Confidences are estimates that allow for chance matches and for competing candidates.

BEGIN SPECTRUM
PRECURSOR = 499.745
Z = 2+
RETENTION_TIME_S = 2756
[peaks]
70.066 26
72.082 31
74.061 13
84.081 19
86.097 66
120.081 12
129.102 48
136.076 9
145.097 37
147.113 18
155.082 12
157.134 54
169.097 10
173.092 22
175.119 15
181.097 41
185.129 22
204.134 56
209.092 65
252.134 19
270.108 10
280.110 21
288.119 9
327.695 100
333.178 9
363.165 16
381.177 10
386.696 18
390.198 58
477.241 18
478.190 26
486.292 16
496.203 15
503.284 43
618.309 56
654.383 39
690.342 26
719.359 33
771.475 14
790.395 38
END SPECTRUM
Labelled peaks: y1+ +K at 147.113 | y2+ +G at 204.134 | y3+ +E at 333.178 | y4+ +G at 390.198 | y5+ +L at 503.284 | y6+ +D at 618.309 | y7+ +T at 719.359 | y8+ +A at 790.395 | b2+ +[-17.0265]-QP at 209.092 | b4+ +AT at 381.177 | b5+ +D at 496.203 | y1-H2O+ at 129.102 | y8-H2O++ at 386.696 | b4-H2O+ at 363.165 | b5-H2O+ at 478.190 | a2+ at 181.097 | a3+ at 252.134 | int AT-CO at 145.097 | int AT-H2O at 155.082 | int PA at 169.097 | int AT at 173.092 | int ATD-H2O at 270.108 | int ATD at 288.119 | P immonium at 70.066 | T immonium at 74.061 | K-NH3 immonium at 84.081 | L/I immonium at 86.097
Match: [-17.0265]-QPATDLGEGK
Match confidence: very high, 99%
Modifications: cyclisation to pyroglutamate on the N-terminus
Chemical formula: C42H67N11O17
Theoretical neutral mass: 997.4716 Da
Intensity explained: 68%
Observed mass: 997.475 Da

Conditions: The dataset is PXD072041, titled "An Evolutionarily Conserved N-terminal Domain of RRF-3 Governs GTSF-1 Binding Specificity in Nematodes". Species in the dataset: Caenorhabditis briggsae and Pristionchus pacificus. The sample: material: whole animals (gravid adults); genotype: wild type; treatment: IgG control (rabbit IgG); time: adult; extract: immunoprecipitation. The proteins underwent trypsin digestion. Instrument: Q Exactive Plus (fragmentation by HCD).